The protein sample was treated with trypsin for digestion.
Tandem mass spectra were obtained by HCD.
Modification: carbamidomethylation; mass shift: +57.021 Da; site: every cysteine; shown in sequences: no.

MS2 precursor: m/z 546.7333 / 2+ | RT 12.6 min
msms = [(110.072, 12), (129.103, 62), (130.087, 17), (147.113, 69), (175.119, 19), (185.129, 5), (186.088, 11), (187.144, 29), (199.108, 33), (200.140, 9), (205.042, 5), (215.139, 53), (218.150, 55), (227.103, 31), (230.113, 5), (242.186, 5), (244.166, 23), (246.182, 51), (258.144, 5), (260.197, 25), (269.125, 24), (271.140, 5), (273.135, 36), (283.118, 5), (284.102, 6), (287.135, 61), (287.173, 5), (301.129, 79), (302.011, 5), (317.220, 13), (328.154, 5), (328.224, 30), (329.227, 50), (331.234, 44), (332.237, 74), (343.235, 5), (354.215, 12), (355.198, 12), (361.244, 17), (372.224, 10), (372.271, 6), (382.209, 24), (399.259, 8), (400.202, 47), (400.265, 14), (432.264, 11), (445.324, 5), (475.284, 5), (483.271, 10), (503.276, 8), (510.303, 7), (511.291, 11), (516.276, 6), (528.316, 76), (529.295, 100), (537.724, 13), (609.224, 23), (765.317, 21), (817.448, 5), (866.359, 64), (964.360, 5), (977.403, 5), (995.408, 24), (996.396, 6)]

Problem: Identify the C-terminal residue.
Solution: Arginine [R].

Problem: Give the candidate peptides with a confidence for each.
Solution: PETGVCNCR 0.99

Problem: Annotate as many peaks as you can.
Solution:
y7+: 866.359
a2+: 199.108
b2+: 227.103
y8+: 995.408
y4+: 609.224
y6+: 765.317
y1+: 175.119
precursor-H2O++: 537.724
y8-H2O+: 977.403
b3+: 328.154

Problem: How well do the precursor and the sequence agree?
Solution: We calculate m/z 546.7317, so the error is +3.0 ppm.

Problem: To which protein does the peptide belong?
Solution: Laminin subunit gamma-1 (LAMC1, P11047), residues 735 to 743.